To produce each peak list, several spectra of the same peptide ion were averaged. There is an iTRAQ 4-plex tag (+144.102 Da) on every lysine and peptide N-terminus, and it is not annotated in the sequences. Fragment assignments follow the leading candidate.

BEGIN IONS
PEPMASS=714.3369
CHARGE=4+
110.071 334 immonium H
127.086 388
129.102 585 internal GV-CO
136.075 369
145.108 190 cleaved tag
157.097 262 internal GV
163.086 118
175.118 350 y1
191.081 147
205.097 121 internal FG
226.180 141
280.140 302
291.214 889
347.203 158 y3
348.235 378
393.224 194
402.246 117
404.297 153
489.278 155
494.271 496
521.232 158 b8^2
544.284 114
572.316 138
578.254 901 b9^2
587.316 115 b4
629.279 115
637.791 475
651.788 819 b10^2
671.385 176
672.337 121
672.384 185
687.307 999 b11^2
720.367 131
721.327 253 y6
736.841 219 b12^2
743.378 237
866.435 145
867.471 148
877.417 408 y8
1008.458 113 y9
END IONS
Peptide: DVLDHSDDNFAVVFGAMGVNMETAR, 0.90
Chemical formula: C119[13C]3H188N33[15N]O41S2 | Calculated monoisotopic mass: 2853.3184 Da | Explained intensity: 51% | Bond coverage: 11 of 24 | Order taken from the database: D1-D4, H5-D8, V13-A16, G18-V19, N20-E22, T23-A24

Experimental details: Species of origin: Plasmodium falciparum. Acquired with HCD fragmentation.